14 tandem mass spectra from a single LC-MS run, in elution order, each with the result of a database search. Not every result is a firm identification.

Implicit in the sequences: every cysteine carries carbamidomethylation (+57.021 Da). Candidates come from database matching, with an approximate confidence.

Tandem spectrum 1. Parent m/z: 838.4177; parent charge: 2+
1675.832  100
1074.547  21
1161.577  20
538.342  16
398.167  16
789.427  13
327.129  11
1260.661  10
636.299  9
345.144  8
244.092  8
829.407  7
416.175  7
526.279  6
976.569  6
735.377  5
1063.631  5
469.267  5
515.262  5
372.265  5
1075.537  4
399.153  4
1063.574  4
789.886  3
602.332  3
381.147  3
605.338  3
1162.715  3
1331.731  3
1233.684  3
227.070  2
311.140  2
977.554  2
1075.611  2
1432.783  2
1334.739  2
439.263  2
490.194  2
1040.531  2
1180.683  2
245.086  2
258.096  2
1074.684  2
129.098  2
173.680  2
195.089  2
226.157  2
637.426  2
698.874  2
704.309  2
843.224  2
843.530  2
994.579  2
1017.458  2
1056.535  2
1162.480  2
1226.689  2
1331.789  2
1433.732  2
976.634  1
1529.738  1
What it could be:
1. DQTAVSPLEVPS(+79.97)PKK [99%]
Peak assignments: 372.265 (y3); 735.377 (y6); 1074.547 (y9); 1161.577 (y10); 1260.661 (y11); 244.092 (b2); 345.144 (b3); 416.175 (b4); 1040.531 (b10); 1529.738 (b14); 538.342 (y5-H3PO4); 976.569 (y9-H3PO4); 1056.535 (y9-H2O); 1063.631 (y10-H3PO4); 227.070 (b2-NH3); 327.129 (b3-H2O); 398.167 (b4-H2O); 399.153 (b4-NH3); 789.427 (precursor-H3PO4++); 829.407 (precursor-H2O++); 1675.832 (precursor)

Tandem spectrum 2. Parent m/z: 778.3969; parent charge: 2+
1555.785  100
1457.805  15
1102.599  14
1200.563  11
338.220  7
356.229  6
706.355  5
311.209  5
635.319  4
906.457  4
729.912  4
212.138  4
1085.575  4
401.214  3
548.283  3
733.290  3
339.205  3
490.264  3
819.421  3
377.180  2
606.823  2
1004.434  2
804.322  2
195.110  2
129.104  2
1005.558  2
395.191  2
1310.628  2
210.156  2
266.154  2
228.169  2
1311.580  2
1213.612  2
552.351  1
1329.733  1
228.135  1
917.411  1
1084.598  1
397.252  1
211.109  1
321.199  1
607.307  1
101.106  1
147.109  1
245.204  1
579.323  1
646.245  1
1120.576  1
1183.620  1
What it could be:
1. KVQPVSLASFNS(+79.97)AK [95%]
Peak assignments: 733.290 (y6); 804.322 (y7); 917.411 (y8); 1004.434 (y9); 1200.563 (y11); 228.169 (b2); 356.229 (b3); 552.351 (b5); 401.214 (y4-H3PO4); 548.283 (y5-H3PO4); 635.319 (y6-H3PO4); 706.355 (y7-H3PO4); 906.457 (y9-H3PO4); 1102.599 (y11-H3PO4); 1310.628 (y12-H2O); 1311.580 (y12-NH3); 338.220 (b3-H2O); 339.205 (b3-NH3); 101.106 (a1); 1555.785 (precursor)

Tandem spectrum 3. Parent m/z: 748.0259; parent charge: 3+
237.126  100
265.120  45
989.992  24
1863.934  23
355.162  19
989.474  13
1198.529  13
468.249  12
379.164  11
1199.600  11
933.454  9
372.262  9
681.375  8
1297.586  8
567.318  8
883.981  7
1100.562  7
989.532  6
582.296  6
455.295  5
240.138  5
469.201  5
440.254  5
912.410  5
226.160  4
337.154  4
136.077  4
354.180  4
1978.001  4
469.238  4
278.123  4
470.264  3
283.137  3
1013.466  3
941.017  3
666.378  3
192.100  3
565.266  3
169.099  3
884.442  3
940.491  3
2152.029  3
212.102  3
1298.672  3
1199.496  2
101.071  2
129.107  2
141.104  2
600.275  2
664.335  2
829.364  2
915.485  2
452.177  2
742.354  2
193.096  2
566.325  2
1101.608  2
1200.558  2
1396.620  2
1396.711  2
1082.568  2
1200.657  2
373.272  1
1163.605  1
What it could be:
1. TYNPAADLVVGQTTEET(+79.97)PKK [90%]
Peak assignments: 372.262 (y3); 912.410 (y7); 1013.466 (y8); 1198.529 (y10); 1297.586 (y11); 1863.934 (y17); 989.474 (y18++); 265.120 (b2); 379.164 (b3); 455.295 (y4-H3PO4); 915.485 (y8-H3PO4); 1100.562 (y10-H3PO4); 1298.672 (y12-H3PO4); 940.491 (y18-H3PO4++); 600.275 (b6-H2O); 829.364 (b8-NH3); 237.126 (a2); 742.354 (precursor-NH3+++); 141.104 (internal PA-CO); 169.099 (internal PA); 212.102 (internal NP); 354.180 (internal NPAA); 355.162 (internal PAAD); 468.249 (internal PAADL); 567.318 (internal PAADLV); 101.071 (imm Q); 136.077 (imm Y)

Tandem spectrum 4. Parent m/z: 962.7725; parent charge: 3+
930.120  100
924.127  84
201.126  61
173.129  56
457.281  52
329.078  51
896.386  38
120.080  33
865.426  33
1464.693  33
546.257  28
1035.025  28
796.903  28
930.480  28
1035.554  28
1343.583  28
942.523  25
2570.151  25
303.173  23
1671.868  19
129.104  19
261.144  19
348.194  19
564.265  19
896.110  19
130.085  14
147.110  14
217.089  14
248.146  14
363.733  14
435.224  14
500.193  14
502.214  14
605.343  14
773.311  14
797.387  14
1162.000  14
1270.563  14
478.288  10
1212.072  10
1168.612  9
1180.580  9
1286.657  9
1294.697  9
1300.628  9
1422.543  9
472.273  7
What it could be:
1. TVFSESS(+79.97)PELHGAPM(+15.99)YDSERIPAAAK [80%]
2. TVFSES(+79.97)SPELHGAPM(+15.99)YDSERIPAAAK [10%]
The doubt is over which residue is modified.
Peak assignments, assuming the first: 147.110 (y1); 457.281 (y5); 363.733 (y7++); 942.523 (y9); 1464.693 (y13); 796.903 (y15++); 865.426 (y16++); 1035.025 (y19++); 1343.583 (y24++); 201.126 (b2); 348.194 (b3); 435.224 (b4); 564.265 (b5); 129.104 (y1-H2O); 130.085 (y1-NH3); 546.257 (b5-H2O); 173.129 (a2); 930.120 (precursor-H3PO4+++); 120.080 (imm F)

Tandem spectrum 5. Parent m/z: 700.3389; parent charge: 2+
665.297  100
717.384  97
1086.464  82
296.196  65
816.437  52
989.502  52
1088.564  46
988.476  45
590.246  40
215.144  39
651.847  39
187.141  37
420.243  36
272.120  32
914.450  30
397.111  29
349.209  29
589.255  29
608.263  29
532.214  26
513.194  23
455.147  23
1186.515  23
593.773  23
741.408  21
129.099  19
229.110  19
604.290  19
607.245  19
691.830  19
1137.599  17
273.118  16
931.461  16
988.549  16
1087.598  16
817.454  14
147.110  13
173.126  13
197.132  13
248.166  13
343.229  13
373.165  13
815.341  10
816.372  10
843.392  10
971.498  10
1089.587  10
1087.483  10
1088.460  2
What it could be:
1. ITVGDVLS(+79.97)DATTK [99%]
Peak assignments: 147.110 (y1); 349.209 (y3); 420.243 (y4); 815.341 (y7); 1086.464 (y10); 604.290 (y6-H3PO4); 717.384 (y7-H3PO4); 816.437 (y8-H3PO4); 931.461 (y9-H3PO4); 988.476 (y10-H3PO4); 197.132 (b2-H2O); 296.196 (b3-H2O); 187.141 (a2); 691.830 (precursor-NH3++); 272.120 (internal VGD)

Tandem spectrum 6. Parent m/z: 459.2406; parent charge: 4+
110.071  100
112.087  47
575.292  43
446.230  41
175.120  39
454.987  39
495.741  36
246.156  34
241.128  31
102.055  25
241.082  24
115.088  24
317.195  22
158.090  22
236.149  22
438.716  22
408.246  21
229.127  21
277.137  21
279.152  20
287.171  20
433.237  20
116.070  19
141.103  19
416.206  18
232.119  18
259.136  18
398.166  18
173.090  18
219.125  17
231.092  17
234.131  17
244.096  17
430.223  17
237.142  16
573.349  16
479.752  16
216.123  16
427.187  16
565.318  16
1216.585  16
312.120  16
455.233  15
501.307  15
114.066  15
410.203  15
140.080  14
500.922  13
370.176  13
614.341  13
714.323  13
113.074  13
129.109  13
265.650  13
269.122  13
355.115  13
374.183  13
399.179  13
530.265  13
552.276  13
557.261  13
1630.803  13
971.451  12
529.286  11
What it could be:
1. HRRPAEENIREEAAR [99%]
Peak assignments: 175.120 (y1); 246.156 (y2); 317.195 (y3); 446.230 (y4); 479.752 (y8++); 1216.585 (y10); 438.716 (b7++); 495.741 (b8++); 552.276 (b9++); 530.265 (b13+++); 158.090 (y1-NH3); 229.127 (y2-NH3); 557.261 (y5-H2O); 277.137 (b2-NH3); 433.237 (b3-NH3); 265.650 (b4-NH3++); 454.987 (precursor-NH3++++); 102.055 (imm E); 110.071 (imm H); 112.087 (imm R-NH3); 455.233 (precursor-NH3++++ M+1)

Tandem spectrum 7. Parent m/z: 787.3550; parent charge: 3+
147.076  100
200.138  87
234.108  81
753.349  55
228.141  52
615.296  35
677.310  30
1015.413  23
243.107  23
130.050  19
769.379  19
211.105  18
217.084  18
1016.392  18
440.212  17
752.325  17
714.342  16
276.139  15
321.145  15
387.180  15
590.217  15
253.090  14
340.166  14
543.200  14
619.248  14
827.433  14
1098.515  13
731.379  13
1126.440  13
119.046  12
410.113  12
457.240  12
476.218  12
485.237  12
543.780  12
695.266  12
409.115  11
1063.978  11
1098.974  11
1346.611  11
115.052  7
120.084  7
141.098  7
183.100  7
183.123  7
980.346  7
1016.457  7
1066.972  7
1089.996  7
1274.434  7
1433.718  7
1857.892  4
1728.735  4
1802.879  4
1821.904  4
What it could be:
1. NLEGAFVLNQMQPEHDESSSQ [90%]
Peak assignments: 147.076 (y1); 234.108 (y2); 321.145 (y3); 1015.413 (y9); 1728.735 (y15); 1066.972 (y19++); 485.237 (b5); 731.379 (b7); 1063.978 (b19++); 130.050 (y1-NH3); 217.084 (y2-NH3); 1126.440 (y10-NH3); 211.105 (b2-NH3); 714.342 (b7-NH3); 827.433 (b8-NH3); 1098.974 (b20-NH3++); 200.138 (a2); 457.240 (a5); 243.107 (internal NQ); 695.266 (internal PEHDES)

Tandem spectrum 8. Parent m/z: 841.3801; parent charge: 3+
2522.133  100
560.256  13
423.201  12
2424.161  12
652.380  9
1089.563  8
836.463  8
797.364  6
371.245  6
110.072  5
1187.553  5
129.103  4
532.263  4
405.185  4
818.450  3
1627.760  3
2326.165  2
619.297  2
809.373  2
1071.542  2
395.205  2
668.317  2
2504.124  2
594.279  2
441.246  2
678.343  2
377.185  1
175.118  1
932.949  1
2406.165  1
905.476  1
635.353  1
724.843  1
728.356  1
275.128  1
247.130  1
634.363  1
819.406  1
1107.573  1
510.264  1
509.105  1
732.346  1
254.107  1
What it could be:
1. (+42.01)-AATHHPAS(+79.97)PTGGKPSS(+79.97)PSPPSPVR [75%]
2. (+42.01)-AATHHPAS(+79.97)PTGGKPS(+79.97)SPSPPSPVR [5%]
The doubt is over which residue is modified.
Peak assignments, assuming the first: 175.118 (y1); 371.245 (y3); 652.380 (y6); 836.463 (y8); 1187.553 (y11); 594.279 (y11++); 1627.760 (y16); 423.201 (b4); 560.256 (b5); 728.356 (b7); 441.246 (y4-NH3); 634.363 (y6-H2O); 635.353 (y6-NH3); 818.450 (y8-H2O); 905.476 (y9-H3PO4); 1089.563 (y11-H3PO4); 932.949 (y19-H3PO4++); 405.185 (b4-H2O); 797.364 (b8-H3PO4); 619.297 (b13-H3PO4++); 395.205 (a4); 532.263 (a5); 2522.133 (precursor); 110.072 (imm H)

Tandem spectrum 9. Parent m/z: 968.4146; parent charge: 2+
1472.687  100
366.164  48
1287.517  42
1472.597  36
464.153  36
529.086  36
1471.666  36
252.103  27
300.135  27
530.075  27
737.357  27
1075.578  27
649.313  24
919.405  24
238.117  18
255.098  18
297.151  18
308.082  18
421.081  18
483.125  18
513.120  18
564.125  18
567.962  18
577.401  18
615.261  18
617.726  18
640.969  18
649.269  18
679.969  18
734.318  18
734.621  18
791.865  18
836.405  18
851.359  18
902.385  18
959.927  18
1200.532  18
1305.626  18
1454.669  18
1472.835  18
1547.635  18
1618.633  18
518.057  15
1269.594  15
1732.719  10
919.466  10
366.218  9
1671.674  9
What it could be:
1. S(+79.97)PAQPPQREESPYANNA [90%]
Peak assignments: 1472.687 (y13); 836.405 (y15++); 464.153 (b4); 1287.517 (b11); 1547.635 (b13); 1732.719 (b15); 1454.669 (y13-H2O); 791.865 (y14-H2O++); 238.117 (b3-H3PO4); 737.357 (internal PPQREE)

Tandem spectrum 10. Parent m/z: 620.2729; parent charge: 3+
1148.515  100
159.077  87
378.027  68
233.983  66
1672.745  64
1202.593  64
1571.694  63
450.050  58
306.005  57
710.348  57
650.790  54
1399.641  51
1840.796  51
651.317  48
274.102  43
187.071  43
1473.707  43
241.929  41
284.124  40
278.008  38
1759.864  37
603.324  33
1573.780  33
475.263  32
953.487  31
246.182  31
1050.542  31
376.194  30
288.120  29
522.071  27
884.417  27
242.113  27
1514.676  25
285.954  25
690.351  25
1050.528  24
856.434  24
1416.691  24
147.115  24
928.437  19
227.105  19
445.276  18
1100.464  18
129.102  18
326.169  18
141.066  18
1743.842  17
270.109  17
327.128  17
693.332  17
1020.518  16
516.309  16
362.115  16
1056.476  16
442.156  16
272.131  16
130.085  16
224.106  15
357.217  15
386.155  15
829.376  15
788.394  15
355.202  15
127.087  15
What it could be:
1. DATGDVGDRTGS(+79.97)MAAQVK [75%]
2. DATGDVGDRT(+79.97)GSMAAQVK [20%]
The doubt is over which residue is modified.
Peak assignments, assuming the first: 147.115 (y1); 246.182 (y2); 445.276 (y4); 516.309 (y5); 650.790 (y12++); 1399.641 (y13); 1514.676 (y14); 1571.694 (y15); 1672.745 (y16); 187.071 (b2); 288.120 (b3); 129.102 (y1-H2O); 130.085 (y1-NH3); 357.217 (y3-NH3); 1202.593 (y12-H3PO4); 1416.691 (y14-H3PO4); 1473.707 (y15-H3PO4); 270.109 (b3-H2O); 327.128 (b4-H2O); 442.156 (b5-H2O); 159.077 (a2); 274.102 (internal TGD)

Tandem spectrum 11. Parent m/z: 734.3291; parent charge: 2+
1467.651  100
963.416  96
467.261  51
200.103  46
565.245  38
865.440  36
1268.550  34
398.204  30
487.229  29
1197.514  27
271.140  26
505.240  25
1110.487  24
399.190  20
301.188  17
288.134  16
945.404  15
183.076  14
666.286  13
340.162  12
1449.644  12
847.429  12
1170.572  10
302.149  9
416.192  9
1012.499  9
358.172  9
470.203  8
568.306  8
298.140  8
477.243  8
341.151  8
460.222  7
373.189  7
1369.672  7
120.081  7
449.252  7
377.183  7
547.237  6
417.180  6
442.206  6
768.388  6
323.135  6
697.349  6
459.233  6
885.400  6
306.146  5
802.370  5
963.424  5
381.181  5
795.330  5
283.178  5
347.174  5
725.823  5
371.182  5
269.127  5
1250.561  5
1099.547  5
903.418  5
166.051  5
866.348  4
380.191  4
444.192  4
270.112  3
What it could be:
1. AQASFPAETPS(+79.97)PGK [99%]
Peak assignments: 301.188 (y3); 565.245 (y5); 666.286 (y6); 795.330 (y7); 963.416 (y9); 1110.487 (y10); 1197.514 (y11); 1268.550 (y12); 200.103 (b2); 271.140 (b3); 358.172 (b4); 505.240 (b5); 802.370 (b8); 903.418 (b9); 283.178 (y3-H2O); 467.261 (y5-H3PO4); 547.237 (y5-H2O); 568.306 (y6-H3PO4); 697.349 (y7-H3PO4); 768.388 (y8-H3PO4); 865.440 (y9-H3PO4); 945.404 (y9-H2O); 1012.499 (y10-H3PO4); 1099.547 (y11-H3PO4); 1170.572 (y12-H3PO4); 1250.561 (y12-H2O); 183.076 (b2-NH3); 340.162 (b4-H2O); 341.151 (b4-NH3); 487.229 (b5-H2O); 885.400 (b9-H2O); 477.243 (a5); 725.823 (precursor-NH3++); 1467.651 (precursor); 288.134 (internal ASF-H2O); 298.140 (internal PAE); 306.146 (internal ASF); 399.190 (internal PAET); 120.081 (imm F)

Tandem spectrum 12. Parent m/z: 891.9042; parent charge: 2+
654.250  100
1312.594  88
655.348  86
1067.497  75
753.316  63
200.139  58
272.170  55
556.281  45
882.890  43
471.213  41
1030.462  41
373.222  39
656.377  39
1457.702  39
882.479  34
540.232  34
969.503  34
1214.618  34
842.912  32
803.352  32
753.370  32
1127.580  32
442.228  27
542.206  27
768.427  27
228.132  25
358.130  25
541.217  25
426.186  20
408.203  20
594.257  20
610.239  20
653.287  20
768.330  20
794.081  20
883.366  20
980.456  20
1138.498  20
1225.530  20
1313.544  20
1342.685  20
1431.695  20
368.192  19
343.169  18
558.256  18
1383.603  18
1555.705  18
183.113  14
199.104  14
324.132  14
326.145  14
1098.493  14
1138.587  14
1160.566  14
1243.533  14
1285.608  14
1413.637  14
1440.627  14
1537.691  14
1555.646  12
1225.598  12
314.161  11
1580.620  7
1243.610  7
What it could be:
1. NIDGASSASNIVNST(+79.97)PR [75%]
2. NIDGASSASNIVNS(+79.97)TPR [25%]
The doubt is over which residue is modified.
Peak assignments, assuming the first: 272.170 (y2); 654.250 (y5); 753.316 (y6); 980.456 (y8); 1067.497 (y9); 1138.498 (y10); 1225.530 (y11); 1312.594 (y12); 1383.603 (y13); 1440.627 (y14); 1555.646 (y15); 228.132 (b2); 471.213 (b5); 558.256 (b6); 803.352 (b9); 1030.462 (b11); 1243.610 (b13); 556.281 (y5-H3PO4); 655.348 (y6-H3PO4); 768.427 (y7-H3PO4); 882.479 (y8-H3PO4); 969.503 (y9-H3PO4); 1127.580 (y11-H3PO4); 1214.618 (y12-H3PO4); 1342.685 (y14-H3PO4); 1457.702 (y15-H3PO4); 1537.691 (y15-H2O); 540.232 (b6-H2O); 541.217 (b6-NH3); 1225.598 (b13-H2O); 1413.637 (b15-H3PO4); 200.139 (a2); 842.912 (precursor-H3PO4++); 882.890 (precursor-H2O++)

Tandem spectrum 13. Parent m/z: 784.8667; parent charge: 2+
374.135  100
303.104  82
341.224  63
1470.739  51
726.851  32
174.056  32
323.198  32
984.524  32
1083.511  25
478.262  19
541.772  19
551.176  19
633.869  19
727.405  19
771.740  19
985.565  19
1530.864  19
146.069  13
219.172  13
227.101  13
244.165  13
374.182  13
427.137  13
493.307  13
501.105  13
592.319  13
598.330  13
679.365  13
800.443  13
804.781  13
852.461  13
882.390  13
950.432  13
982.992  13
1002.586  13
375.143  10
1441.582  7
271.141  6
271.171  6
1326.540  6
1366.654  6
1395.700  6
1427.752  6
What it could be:
1. (+42.01)-MEALPSS(+79.97)PRHPPK [85%]
2. (+42.01)-MEALPS(+79.97)SPRHPPK [15%]
The doubt is over which residue is modified.
Peak assignments, assuming the first: 244.165 (y2); 341.224 (y3); 1395.700 (y12); 174.056 (b1); 303.104 (b2); 374.135 (b3); 800.443 (y7-H3PO4); 984.524 (y9-H3PO4)

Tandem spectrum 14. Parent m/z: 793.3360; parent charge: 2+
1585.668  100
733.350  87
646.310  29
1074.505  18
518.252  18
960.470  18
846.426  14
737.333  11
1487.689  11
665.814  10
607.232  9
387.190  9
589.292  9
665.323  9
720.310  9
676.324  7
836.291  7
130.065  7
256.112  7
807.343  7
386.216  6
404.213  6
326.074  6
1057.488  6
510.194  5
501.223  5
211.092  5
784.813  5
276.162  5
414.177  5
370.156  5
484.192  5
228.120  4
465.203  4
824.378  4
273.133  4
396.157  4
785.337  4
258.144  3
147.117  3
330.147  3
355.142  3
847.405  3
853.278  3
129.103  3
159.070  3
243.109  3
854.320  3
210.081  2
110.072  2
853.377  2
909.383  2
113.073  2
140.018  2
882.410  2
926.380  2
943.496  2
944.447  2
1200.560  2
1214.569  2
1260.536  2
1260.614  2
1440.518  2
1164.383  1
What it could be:
1. GT(+79.97)SWNNLSGANQEK [60%]
2. GTS(+79.97)WNNLSGANQEK [40%]
The doubt is over which residue is modified.
Peak assignments, assuming the first: 404.213 (y3); 518.252 (y4); 589.292 (y5); 646.310 (y6); 733.350 (y7); 846.426 (y8); 960.470 (y9); 1074.505 (y10); 1260.614 (y11); 326.074 (b3); 129.103 (y1-H2O); 258.144 (y2-H2O); 387.190 (y3-NH3); 501.223 (y4-NH3); 1057.488 (y10-NH3); 665.323 (y12-H2O++); 665.814 (y12-NH3++); 414.177 (b4-H3PO4); 836.291 (b7-NH3); 784.813 (precursor-NH3++); 1585.668 (precursor); 243.109 (internal NQ)

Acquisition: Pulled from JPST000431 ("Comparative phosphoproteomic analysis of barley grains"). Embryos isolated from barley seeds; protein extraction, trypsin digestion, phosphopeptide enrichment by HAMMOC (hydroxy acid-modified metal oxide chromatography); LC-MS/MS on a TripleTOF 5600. The sample: organism: Hordeum vulgare; material: seed embryo; extract: phosphopeptide enrichment (HAMMOC). Digestion of the proteins employed trypsin. The spectra were recorded on TripleTOF 5600.